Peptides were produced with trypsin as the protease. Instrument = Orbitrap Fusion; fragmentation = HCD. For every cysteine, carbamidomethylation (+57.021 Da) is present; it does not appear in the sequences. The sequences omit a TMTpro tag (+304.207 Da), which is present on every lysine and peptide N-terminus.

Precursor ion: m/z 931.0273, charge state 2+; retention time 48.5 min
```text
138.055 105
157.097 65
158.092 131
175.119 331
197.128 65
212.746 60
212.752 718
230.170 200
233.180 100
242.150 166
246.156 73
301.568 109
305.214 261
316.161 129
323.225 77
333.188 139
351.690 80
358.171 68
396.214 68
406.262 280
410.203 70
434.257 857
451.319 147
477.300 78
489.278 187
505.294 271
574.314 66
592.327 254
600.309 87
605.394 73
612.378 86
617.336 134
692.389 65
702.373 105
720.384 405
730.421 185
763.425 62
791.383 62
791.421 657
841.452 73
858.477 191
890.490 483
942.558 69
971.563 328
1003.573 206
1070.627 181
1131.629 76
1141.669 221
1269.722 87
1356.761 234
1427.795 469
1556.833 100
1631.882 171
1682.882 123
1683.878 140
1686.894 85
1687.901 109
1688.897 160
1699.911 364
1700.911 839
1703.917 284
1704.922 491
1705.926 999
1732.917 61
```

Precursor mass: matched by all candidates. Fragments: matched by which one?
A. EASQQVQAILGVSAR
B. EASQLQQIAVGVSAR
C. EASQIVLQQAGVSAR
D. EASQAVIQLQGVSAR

It's D: EASQAVIQLQGVSAR.

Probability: 99%
Assignments:
  175.12 y1
  246.16 y2
  333.19 y3
  489.28 y5
  617.34 y6
  730.42 y7
  858.48 y8
  971.56 y9
  1070.63 y10
  1141.67 y11
  1269.72 y12
  1356.76 y13
  1427.80 y14
  434.26 b1
  505.29 b2
  592.33 b3
  720.38 b4
  791.42 b5
  890.49 b6
  1003.57 b7
  1131.63 b8
  158.09 y1-NH3
  316.16 y3-NH3
  600.31 y6-NH3
  841.45 y8-NH3
  574.31 b3-H2O
  702.37 b4-H2O
  406.26 a1
  477.30 a2
  692.39 a4
  763.43 a5
  157.10 int GV
  242.15 int IQ
  358.17 int ASQA
  305.21 intact tag